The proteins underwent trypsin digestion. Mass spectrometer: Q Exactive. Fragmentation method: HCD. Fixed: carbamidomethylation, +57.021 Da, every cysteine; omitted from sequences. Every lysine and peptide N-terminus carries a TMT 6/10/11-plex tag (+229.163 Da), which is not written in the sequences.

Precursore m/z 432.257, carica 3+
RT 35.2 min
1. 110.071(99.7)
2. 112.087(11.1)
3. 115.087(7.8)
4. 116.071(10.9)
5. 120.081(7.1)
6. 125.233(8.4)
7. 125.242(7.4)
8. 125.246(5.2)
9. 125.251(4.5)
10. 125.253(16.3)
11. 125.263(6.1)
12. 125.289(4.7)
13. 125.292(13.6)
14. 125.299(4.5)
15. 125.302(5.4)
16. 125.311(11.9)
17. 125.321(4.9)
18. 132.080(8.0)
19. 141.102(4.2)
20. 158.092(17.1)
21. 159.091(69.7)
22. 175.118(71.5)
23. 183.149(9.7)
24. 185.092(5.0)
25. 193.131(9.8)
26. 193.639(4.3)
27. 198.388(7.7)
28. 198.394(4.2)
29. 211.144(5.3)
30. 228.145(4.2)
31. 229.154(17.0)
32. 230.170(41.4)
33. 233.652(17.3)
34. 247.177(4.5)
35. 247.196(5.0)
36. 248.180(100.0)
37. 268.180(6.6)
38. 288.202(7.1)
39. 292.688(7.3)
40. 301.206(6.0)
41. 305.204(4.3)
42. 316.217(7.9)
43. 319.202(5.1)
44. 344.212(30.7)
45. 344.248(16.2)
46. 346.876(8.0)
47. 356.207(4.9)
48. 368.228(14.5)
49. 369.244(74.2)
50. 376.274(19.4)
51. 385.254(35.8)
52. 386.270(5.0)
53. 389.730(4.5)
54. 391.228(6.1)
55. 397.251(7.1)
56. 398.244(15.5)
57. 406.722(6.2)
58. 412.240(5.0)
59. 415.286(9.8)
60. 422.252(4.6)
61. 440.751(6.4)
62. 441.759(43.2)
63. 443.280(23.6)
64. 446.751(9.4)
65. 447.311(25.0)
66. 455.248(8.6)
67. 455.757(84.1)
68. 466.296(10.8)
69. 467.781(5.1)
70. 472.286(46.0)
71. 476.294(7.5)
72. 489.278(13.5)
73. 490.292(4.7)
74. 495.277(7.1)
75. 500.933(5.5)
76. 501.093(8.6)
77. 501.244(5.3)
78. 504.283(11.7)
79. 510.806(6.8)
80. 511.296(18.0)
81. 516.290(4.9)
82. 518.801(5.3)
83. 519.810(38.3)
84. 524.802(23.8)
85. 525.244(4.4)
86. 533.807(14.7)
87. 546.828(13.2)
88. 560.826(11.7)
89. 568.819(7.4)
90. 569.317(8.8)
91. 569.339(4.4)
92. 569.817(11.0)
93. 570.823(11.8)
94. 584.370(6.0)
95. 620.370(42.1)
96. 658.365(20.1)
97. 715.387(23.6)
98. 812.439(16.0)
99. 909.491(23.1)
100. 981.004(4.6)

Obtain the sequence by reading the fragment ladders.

For precursor m/z 432.257 and charge 3+: neutral mass 1293.749 Da.

We read the y series from the C-terminus, starting from water plus a proton (19.018):
y1 175.118: +156.100 = R
y2 288.202: +113.084 = L/I
y3 385.254: +97.052 = P
y4 472.286: +87.032 = S
y5 658.365: +186.079 = W
y6 715.387: +57.022 = G
y7 812.439: +97.052 = P
y8 909.491: +97.052 = P
MH+ minus the last y ion: 385.27 = R with the terminal +229.16

Peptide match RPPGWSPLR; calc. mass 1293.751 Da. Telling L from I takes more than these masses.

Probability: 99%
Ions assigned:
175.118 → y(1)
288.202 → y(2)
385.254 → y(3)
193.131 → y(3) 2+
472.286 → y(4)
658.365 → y(5)
715.387 → y(6)
812.439 → y(7)
406.722 → y(7) 2+
909.491 → y(8)
455.248 → y(8) 2+
386.270 → b(1)
193.639 → b(1) 2+
319.202 → b(4) 2+
412.240 → b(5) 2+
455.757 → b(6) 2+
504.283 → b(7) 2+
560.826 → b(8) 2+
158.092 → y(1)-NH3
368.228 → y(3)-NH3
466.296 → b(2)-NH3
233.652 → b(2)-NH3 2+
620.370 → b(4)-NH3
446.751 → b(6)-H2O 2+
495.277 → b(7)-H2O 2+
525.244 → internal-PPGWS
112.087 → imm R-NH3
159.091 → imm W
230.170 → cleaved tag